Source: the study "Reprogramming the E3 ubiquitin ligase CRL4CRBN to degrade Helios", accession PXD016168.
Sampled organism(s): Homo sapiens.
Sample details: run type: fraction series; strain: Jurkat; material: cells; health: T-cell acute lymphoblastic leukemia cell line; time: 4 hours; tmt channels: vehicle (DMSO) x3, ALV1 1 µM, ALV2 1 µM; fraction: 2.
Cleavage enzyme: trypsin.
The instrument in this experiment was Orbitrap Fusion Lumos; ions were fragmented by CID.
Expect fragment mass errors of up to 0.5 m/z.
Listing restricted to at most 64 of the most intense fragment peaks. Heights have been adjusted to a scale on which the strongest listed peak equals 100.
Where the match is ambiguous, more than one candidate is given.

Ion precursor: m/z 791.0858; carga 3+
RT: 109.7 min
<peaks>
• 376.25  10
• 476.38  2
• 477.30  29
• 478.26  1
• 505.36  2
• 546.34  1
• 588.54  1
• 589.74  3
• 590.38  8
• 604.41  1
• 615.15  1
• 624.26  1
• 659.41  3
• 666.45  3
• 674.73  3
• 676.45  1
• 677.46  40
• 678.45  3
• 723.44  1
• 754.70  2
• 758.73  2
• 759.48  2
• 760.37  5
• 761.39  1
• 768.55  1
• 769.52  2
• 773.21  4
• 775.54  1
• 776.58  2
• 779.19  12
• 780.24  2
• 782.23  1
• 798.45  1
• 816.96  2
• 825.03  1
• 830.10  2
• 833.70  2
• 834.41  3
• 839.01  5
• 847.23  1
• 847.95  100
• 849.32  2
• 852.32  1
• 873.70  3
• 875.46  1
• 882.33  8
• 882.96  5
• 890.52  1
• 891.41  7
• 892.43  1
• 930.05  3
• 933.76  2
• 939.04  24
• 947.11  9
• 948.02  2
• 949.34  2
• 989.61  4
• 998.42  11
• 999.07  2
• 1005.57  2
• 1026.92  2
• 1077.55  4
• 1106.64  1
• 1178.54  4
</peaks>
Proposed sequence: [+229.1629]-TLNFEDQTSTDNVSITK[+229.1629] (confident, 99%)
Modified residues: a TMT 6/10/11-plex tag on the N-terminus and a TMT 6/10/11-plex tag on K17
Mass error: +1.5 ppm
Share of listed intensity explained: 74%
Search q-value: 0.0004
Neutral mass: 2370.236 Da
Order not shown by the fragments: T1-E5, D6-Q7, S9-N12
Fragment assignments: {"y1": 376.25, "y2": 477.30, "y3": 590.38, "y4": 677.46, "y5": 776.58, "b5": 834.41, "b7": 1077.55, "b8": 1178.54, "b8²⁺": 589.74, "b13²⁺": 847.95, "b14²⁺": 891.41, "b16²⁺": 998.42, "y4-H2O": 659.41, "y12-H2O²⁺": 760.37, "b13-H2O²⁺": 839.01, "b14-H2O²⁺": 882.33, "b15-H2O²⁺": 939.04, "b16-H2O²⁺": 989.61, "y2 iso1": 478.26, "y4 iso1": 678.45}